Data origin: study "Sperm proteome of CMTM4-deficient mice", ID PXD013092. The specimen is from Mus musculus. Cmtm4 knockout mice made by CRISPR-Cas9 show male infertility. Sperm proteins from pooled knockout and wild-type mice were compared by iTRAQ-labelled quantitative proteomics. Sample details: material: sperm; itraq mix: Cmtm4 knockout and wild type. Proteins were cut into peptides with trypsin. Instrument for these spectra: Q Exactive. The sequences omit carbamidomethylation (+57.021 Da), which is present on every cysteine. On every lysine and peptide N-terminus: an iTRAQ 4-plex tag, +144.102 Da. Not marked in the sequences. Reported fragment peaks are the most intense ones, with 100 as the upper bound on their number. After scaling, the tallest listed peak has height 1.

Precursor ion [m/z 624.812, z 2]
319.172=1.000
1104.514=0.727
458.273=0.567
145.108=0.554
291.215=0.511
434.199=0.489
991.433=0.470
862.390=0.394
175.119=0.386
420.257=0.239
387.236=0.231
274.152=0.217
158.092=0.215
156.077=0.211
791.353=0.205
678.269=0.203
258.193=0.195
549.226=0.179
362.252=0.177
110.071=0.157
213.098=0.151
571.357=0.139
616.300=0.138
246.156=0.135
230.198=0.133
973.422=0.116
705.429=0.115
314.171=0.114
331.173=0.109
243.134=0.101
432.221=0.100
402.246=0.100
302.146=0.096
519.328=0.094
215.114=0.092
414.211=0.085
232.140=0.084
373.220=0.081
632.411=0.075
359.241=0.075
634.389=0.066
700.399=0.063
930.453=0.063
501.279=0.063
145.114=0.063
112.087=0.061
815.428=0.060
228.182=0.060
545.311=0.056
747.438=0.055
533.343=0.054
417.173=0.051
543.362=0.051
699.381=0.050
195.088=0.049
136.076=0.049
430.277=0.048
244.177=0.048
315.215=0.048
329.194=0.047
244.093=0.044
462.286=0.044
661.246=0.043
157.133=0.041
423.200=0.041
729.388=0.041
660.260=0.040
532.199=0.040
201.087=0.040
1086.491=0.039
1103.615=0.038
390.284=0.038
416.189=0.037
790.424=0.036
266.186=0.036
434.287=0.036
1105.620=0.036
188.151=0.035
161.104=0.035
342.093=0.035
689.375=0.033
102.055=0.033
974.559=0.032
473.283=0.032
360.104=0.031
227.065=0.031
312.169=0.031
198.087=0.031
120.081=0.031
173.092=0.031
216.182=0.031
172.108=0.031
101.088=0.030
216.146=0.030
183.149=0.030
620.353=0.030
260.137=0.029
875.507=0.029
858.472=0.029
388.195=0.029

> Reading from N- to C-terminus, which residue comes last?
Arginine, R.

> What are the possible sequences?
1) LEAIEDDSGR (confidence 0.99)

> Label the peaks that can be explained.
mz,ion
102.055,imm. E
112.087,imm. R-NH3
145.108,intact tag
158.092,y1-NH3+
173.092,EA-CO internal
175.119,y1+
201.087,EA internal
215.114,y2-NH3+
230.198,a1+
232.140,y2+
243.134,IE internal
258.193,b1+
302.146,y3-NH3+
314.171,EAI internal
319.172,y3+
342.093,EDD-H2O internal
359.241,a2+
360.104,EDD internal
387.236,b2+
416.189,y4-H2O+
417.173,y4-NH3+
430.277,a3+
434.199,y4+
458.273,b3+
532.199,y5-NH3+
543.362,a4+
549.226,y5+
571.357,b4+
616.300,prec-NH3++
660.260,y6-H2O+
661.246,y6-NH3+
678.269,y6+
700.399,b5+
791.353,y7+
815.428,b6+
862.390,y8+
930.453,b7+
973.422,y9-H2O+
991.433,y9+

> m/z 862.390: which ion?
The signal at m/z 862.390 corresponds to y8+, namely the last 8 residues (AIEDDSGR), charge 1+.

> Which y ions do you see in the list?
y1, y2, y3, y4, y5, y6, y7, y8 and y9.

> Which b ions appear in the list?
b1, b2, b3, b4, b5, b6 and b7.

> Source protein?
Ubiquitin carboxyl-terminal hydrolase 14 (Usp14, Q9JMA1), residues 215 to 224.